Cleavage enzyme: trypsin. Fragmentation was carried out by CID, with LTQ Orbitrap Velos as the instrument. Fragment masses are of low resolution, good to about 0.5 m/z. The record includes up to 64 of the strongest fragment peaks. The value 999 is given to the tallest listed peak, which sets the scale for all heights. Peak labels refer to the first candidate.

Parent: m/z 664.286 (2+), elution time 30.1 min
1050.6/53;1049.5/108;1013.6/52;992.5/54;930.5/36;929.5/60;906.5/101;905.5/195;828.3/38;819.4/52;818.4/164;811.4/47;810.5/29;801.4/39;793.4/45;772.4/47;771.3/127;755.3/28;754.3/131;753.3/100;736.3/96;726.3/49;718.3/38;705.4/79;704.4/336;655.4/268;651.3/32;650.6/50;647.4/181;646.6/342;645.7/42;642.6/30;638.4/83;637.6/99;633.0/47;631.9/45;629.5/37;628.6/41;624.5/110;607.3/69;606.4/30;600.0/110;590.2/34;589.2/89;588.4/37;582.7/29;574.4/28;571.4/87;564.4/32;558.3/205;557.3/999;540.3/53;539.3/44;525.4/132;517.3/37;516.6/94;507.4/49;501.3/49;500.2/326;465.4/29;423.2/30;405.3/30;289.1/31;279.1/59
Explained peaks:
289.1	y2
500.2	y4
557.3	y5
704.4	y6
818.4	y7
905.5	y8
992.5	y9
1049.5	y10
525.4	y10^2+
279.1	b2
423.2	b4
771.3	b7
828.3	b8
539.3	y5-18
540.3	y5-17
801.4	y7-17
405.3	b4-18
607.3	b6-17
753.3	b7-18
754.3	b7-17
811.4	b8-17
655.4	parent-18^2+
501.3	y4 isotope
558.3	y5 isotope
705.4	y6 isotope
755.3	b7-17 isotope
772.4	b7 isotope
819.4	y7 isotope
906.5	y8 isotope
1050.6	y10 isotope
Candidate peptides:
1) YDGSSNFGPNNR (0.99)
PTMs: none; Elemental formula: C55H78N18O21; Calculated monoisotopic mass: 1326.5589 Da; Matched intensity: 64%; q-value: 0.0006; Precursor neutral mass: 1326.557 Da; Order taken from the database: Y1-D2, P9-N10, N11-R12